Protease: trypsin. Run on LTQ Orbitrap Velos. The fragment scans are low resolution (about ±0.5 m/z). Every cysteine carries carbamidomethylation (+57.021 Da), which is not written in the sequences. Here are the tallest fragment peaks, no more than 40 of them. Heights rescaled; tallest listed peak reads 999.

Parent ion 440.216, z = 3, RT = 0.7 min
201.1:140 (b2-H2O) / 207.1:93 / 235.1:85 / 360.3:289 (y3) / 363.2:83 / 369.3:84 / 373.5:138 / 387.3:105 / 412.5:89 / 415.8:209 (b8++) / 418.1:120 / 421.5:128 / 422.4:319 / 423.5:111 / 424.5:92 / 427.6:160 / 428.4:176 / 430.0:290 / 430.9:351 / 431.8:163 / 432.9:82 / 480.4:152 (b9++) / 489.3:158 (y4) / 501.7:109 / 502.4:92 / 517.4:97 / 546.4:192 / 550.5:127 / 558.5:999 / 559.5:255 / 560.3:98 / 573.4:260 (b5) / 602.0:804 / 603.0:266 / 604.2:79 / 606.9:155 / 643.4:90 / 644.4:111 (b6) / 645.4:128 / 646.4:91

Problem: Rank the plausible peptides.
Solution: AM(+15.99)QLIADAEGQR (99%)

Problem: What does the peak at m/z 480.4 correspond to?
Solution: Ion: b9++. m/z: 480.4. Corresponds to the first 9 residues (AMQLIADAE), charge 2+.